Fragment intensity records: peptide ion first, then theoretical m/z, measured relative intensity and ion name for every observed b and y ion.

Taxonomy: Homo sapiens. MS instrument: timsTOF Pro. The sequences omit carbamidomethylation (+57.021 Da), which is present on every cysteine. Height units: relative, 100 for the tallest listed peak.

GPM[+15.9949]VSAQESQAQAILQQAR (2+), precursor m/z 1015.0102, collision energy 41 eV
374.215 78 y3
615.357 39 y5
816.356 68 b8
1102.483 100 b11
1213.665 30 y11
1470.766 16 y13

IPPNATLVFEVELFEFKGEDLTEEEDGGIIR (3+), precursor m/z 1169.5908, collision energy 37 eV
515.330 100 y5
594.325 70 b6
630.357 50 y6
707.409 68 b7
806.477 73 b8
904.439 92 y16 2+
1118.532 32 y10
1346.643 68 y12
1532.708 63 y14

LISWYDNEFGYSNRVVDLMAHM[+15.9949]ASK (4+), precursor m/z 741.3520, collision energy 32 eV
589.276 95 y5
660.313 41 y6
778.377 38 b6
787.893 60 y14 2+
897.935 68 y16 2+
971.469 6 y17 2+
972.468 100 b16 2+
1019.465 26 y9
1021.463 63 b8
1035.990 57 y18 2+
1093.012 39 y19 2+
1150.525 20 y20 2+
1232.057 74 y21 2+

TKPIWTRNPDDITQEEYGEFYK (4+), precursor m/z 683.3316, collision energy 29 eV
230.150 34 b2
310.176 34 y2
403.690 95 y6 2+
457.245 23 y3
468.211 24 y7 2+
532.732 16 y8 2+
547.809 44 b9 2+
586.287 27 y4
596.761 41 y9 2+
605.322 34 b10 2+
626.366 6 b5
643.309 23 y5
647.285 36 y10 2+
662.836 100 b11 2+
719.378 47 b12 2+
727.414 27 b6
769.902 58 b13 2+
806.372 19 y6
833.931 46 b14 2+
883.515 14 b7
898.452 39 b15 2+
935.415 31 y7
962.974 21 b16 2+
1002.453 10 y16 2+
1064.457 33 y8
1146.016 10 y18 2+
1192.516 8 y9
1293.563 22 y10
1324.664 3 b11

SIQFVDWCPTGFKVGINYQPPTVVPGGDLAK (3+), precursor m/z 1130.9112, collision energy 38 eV
575.319 48 b5
575.827 100 y12 2+
639.856 74 y13 2+
657.357 67 y7
690.346 38 b6
721.388 46 y14 2+
756.425 44 y8
855.493 40 y9
876.425 33 b7
912.996 46 y18 2+
918.461 52 b16 2+
956.541 14 y10
1036.456 58 b8
1053.594 29 y11
1079.089 28 y21 2+
1121.043 47 b19 2+
1150.647 51 y12
1169.570 22 b20 2+
1178.139 27 y23 2+
1258.154 13 y24 2+
1367.688 41 b24 2+
1531.776 17 y28 2+

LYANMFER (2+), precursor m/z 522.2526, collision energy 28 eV
277.155 22 b2
304.162 30 y2
348.192 29 b3
451.230 24 y3
462.235 19 b4
582.270 19 y4
593.275 18 b5
696.313 42 y5
767.350 100 y6
930.414 34 y7

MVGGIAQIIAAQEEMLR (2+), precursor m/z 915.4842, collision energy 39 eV
345.159 47 b4
419.243 33 y3
458.243 54 b5
529.280 100 b6
548.286 31 y4
657.339 32 b7
677.329 38 y5
770.423 48 b8
805.387 65 y6
876.424 40 y7
883.507 36 b9
947.461 75 y8
954.544 47 b10
1025.581 24 b11
1060.546 12 y9
1153.640 41 b12
1173.630 10 y10
1301.688 28 y11
1372.725 19 y12

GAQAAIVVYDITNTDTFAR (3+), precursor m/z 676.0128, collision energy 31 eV
257.124 42 b3
328.162 60 b4
393.224 100 y3
399.199 19 b5
494.272 53 y4
512.283 36 b6
609.299 50 y5
611.351 26 b7
658.810 35 y11 2+
708.344 47 y12 2+
710.347 29 y6
710.420 32 b8
814.420 69 y14 2+
824.390 38 y7
849.938 31 y15 2+
885.457 16 y16 2+
925.437 26 y8
988.510 40 b10
1101.594 34 b11
1153.548 15 y10